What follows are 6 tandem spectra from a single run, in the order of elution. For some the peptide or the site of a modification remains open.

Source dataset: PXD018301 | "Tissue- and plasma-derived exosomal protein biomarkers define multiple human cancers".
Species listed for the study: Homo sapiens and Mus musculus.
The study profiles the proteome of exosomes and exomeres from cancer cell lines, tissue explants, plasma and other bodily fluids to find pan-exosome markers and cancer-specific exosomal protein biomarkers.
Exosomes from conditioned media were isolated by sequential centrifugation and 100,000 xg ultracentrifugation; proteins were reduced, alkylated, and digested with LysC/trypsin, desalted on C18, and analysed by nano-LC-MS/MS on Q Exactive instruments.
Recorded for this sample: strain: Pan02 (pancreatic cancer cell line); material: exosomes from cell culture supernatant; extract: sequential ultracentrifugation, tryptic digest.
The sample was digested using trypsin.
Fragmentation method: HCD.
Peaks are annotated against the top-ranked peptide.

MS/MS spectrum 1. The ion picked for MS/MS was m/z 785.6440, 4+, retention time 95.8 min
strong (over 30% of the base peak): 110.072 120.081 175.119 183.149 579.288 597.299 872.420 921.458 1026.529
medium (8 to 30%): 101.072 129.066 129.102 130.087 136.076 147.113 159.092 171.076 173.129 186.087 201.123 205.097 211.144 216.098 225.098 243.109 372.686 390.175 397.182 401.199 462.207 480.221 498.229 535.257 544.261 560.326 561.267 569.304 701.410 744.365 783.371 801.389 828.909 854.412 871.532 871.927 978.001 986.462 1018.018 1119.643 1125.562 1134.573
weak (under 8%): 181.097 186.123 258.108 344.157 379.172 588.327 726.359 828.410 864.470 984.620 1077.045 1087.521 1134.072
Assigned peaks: y16 2+ (1026.529), imm F (120.081), imm H (110.072), b6 (597.299), b9 (872.420), y14 2+ (921.458), int. PI-CO (183.149), b6-H2O (579.288), y1 (175.119), b2 (225.098), y13 2+ (871.927), int. NT (216.098), int. PI (211.144), b8 (801.389), imm Y (136.076), y15 2+ (978.001), b5-H2O (480.221), b7 (744.365), int. TV-CO (173.129), b8 2+ (401.199), int. TV (201.123), int. FG (205.097), y8 2+ (560.326), b5 (498.229), b10 (986.462), b11 2+ (544.261), y18 2+ isotope (1134.573), int. AN (186.087), y18-NH3 2+ (1125.562), int. GA (129.066), b11-H2O 2+ (535.257), a6 (569.304), int. GAN (243.109), b9-H2O (854.412), y8 (1119.643), y5 (701.410), y16-NH3 2+ (1018.018), int. FGAN (390.175), int. GA-CO (101.072), b8-H2O (783.371), b7 2+ (372.686), b4 (397.182), y12 2+ isotope (828.909), b7-H2O (726.359), y17 2+ (1077.045), y12 2+ (828.410), y4 (588.327), int. GANT (344.157), b4-H2O (379.172), b11 (1087.521), y18 2+ (1134.072), y6 (864.470)
Top candidate: HSATTVFGANTPIVSC[+57.0215]NFDRVYIYHLR via the M+1 peak - almost certain
Calculated mass: 3137.5505 Da

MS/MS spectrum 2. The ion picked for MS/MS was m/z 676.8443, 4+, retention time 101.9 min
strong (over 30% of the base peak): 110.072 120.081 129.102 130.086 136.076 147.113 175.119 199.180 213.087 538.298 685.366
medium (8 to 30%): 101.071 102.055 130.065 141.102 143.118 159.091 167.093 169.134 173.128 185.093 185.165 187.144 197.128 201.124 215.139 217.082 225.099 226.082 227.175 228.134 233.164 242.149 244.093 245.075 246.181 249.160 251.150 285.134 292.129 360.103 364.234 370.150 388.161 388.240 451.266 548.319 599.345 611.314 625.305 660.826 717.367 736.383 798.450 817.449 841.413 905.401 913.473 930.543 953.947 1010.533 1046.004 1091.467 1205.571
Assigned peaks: imm F (120.081), imm H (110.072), y5 (685.366), y4 (538.298), y1 (175.119), imm Y (136.076), y6 (798.450), b10 2+ (625.305), y8 (1010.533), b11 2+ (660.826), y7 (913.473), y3 (451.266), a1 (102.055), b12 2+ (717.367), b5 (599.345), b17 2+ (953.947)
Top candidate: ERSLLH[+57.0215]GDFHALSSSPDLFSYIR - less likely; else ERSLLHGDFH[+57.0215]ALSSSPDLFSYIR - less likely; else ERSLLHGD[+57.0215]FHALSSSPDLFSYIR - less likely
Localization is not certain.

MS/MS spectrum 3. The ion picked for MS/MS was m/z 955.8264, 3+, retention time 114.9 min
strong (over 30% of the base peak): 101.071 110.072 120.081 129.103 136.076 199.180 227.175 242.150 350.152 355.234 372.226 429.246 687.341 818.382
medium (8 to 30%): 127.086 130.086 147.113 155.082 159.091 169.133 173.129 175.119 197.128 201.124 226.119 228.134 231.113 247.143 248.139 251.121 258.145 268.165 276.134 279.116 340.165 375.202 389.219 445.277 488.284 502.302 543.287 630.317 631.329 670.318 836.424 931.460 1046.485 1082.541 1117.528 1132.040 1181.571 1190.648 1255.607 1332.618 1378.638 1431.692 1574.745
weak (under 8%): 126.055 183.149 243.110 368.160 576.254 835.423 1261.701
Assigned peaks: imm Q (101.071), imm F (120.081), a2 (199.180), b3 (355.234), y7 (687.341), b2 (227.175), y4 (429.246), y8 (818.382), y1-H2O (129.103), int. LQ (242.150), y3 (372.226), int. QF-CO (248.139), int. PQ (226.119), int. VT (201.124), int. QFV (375.202), y9 (931.460), y22 2+ (1132.040), int. QF (276.134), y14 (1378.638), int. GP (155.082), y1 (147.113), y6 (630.317), b4 (502.302), int. PV-CO (169.133), y5 (543.287), int. LQF (389.219), y10 (1046.485), int. PV (197.128), y11 (1117.528), y1-NH3 (130.086), int. GP-CO (127.086), y7-NH3 (670.318), int. VT-CO (173.129), y23 2+ (1181.571), int. LQFV (488.284), y16 (1574.745), int. FV (247.143), y2-NH3 (258.145), y17-H2O 2+ (835.423)
Top candidate: LLQFVTGTC[+57.0215]RLPVGGFADLMGSNGPQK via the M+2 peak - almost certain
Calculated mass: 2862.4521 Da

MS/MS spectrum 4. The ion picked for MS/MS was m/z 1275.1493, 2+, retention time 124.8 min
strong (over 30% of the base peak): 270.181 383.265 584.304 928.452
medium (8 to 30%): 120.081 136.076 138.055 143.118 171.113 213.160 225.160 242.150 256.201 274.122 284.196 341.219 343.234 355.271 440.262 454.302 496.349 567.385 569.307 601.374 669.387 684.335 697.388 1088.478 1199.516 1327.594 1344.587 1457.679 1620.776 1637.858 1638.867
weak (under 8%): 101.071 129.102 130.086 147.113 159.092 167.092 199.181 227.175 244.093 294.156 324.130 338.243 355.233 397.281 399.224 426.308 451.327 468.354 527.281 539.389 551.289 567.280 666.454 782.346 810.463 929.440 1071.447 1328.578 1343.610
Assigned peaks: b3 (270.181), b4 (383.265), y7 (928.452), a2 (143.118), b2 (171.113), y4 (569.307), y3 (440.262), y8 (1088.478), y11 (1457.679), b5 (496.349), b6 (567.385), a4 (355.271), y9-NH3 (1199.516), y10 (1344.587), imm F (120.081), int. LV (213.160), y5 (684.335), imm Y (136.076), int. LQ (242.150), y1 (147.113), int. LI (227.175), int. PFDEH[+57.0215]V (782.346), y4-H2O (551.289), a5 (468.354), y1-H2O (129.102), y1-NH3 (130.086), int. H[+57.0215]V (294.156), int. LI-CO (199.181), y8-NH3 (1071.447), int. VLIA (397.281), int. EH[+57.0215] (324.130), a6 (539.389), imm Q (101.071)
Top candidate: GLVLIAFSQYLQQC[+57.0215]PFDEH[+57.0215]VK - more likely than not

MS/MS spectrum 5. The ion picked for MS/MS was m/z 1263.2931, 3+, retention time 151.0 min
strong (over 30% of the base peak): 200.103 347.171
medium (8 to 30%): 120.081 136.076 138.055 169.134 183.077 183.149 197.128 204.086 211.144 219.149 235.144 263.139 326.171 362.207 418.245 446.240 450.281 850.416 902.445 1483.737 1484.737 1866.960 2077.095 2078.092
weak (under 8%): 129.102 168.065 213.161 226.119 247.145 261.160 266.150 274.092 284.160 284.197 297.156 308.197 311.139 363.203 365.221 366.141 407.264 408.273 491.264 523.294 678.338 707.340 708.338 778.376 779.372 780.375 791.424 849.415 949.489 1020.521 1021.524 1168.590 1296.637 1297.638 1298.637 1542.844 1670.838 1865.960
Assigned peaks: b2 (263.139), imm F (120.081), imm Y (136.076), b3 (362.207), a2 (235.144), y3 (450.281), y7 (902.445), y1-H2O (129.102)
Top candidate: YVVLFFYPLDFTFVC[+57.0215]PTEIIAFSDHAEDFRK via the M+1 peak - about even

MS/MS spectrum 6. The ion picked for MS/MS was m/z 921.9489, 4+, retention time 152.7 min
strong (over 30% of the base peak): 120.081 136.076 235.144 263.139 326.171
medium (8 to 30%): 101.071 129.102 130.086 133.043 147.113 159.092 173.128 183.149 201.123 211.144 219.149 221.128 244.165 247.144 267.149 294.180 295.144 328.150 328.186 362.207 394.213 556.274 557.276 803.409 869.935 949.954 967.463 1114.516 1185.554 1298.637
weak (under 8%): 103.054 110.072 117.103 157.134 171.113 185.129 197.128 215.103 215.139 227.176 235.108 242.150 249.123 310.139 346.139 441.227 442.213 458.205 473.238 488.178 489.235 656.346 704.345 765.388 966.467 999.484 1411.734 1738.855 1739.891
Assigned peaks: imm F (120.081), imm Y (136.076), a2 (235.144), int. PLD (326.171), b2 (263.139), y10 (1185.554), y11 (1298.637), int. FF (295.144), y1 (147.113), y15 2+ (869.935), y1-H2O (129.102), int. VF-CO (219.149), int. PL-CO (183.149), y2 (294.180), y16 2+ (949.954), b7 isotope (967.463), b3 (362.207), int. VF (247.144), imm C(cam) (133.043), int. PTE (328.150), int. FF-CO (267.149), y9 (1114.516), y1-NH3 (130.086), int. FT-CO (221.128), b6 (803.409), int. PL (211.144), int. VFF (394.213), y15 (1738.855), b7 (966.467), int. FT (249.123), y6 (765.388), int. IA-CO (157.134), int. FFY (458.205), int. II (227.176), int. YPLD (489.235), int. C[+57.0215]PTE (488.178), int. PTE-H2O (310.139), y17 2+ (999.484), int. PLDF (473.238), int. FS (235.108), b5 (656.346), int. FFF (442.213), int. IA (185.129)
Top candidate: YVVFFFYPLDFTFVC[+57.0215]PTEIIAFSDRADEFK via the M+1 peak - almost certain
Calculated mass: 3682.7734 Da